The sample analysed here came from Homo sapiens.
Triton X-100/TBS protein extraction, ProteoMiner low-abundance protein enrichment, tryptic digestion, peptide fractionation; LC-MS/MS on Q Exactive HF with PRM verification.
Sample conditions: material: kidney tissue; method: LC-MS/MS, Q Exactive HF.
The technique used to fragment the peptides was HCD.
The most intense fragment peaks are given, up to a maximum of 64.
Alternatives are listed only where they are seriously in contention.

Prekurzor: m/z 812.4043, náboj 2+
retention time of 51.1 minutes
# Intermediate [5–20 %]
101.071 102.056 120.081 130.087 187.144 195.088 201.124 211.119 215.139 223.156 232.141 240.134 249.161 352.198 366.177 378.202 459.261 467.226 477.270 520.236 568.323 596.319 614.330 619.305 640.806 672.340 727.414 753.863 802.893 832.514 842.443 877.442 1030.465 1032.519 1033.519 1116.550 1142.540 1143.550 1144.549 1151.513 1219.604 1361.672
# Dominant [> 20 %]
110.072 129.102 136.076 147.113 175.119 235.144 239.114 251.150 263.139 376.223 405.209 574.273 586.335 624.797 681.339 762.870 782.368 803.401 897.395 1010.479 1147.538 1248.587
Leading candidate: VYLTHLDYVDTER 0.99
Modified residues: none; Error: +0.0 ppm; Share of listed intensity explained: 83%; Cleavages seen: 11 of 12; Protein match: Exportin-1 (XPO1, O14980); Measured neutral mass: 1622.794 Da; Order not shown by the fragments: T11-E12
Peaks accounted for: 102.06 imm(E) | 110.07 imm(H) | 136.08 imm(Y) | 175.12 y1 | 187.14 LT-CO internal | 211.12 TH-CO internal | 215.14 LT internal | 223.16 HL-CO internal | 235.14 a2 | 239.11 TH internal | 251.15 HL internal | 263.14 b2 | 352.20 LTH internal | 366.18 HLD internal | 376.22 b3 | 378.20 YLT internal | 405.21 y3 | 459.26 b4-H2O | 467.23 THLD internal | 477.27 b4 | 520.24 y4 | 574.27 y9^2+ | 586.34 a5 | 596.32 b5-H2O | 614.33 b5 | 619.31 y5 | 624.80 y10^2+ | 672.34 y11-H2O^2+ | 681.34 y11^2+ | 727.41 b6 | 753.86 y12-H2O^2+ | 762.87 y12^2+ | 782.37 y6 | 803.40 p-H2O^2+ | 842.44 b7 | 897.40 y7 | 1010.48 y8 | 1147.54 y9 | 1219.60 b10 | 1248.59 y10 | 1361.67 y11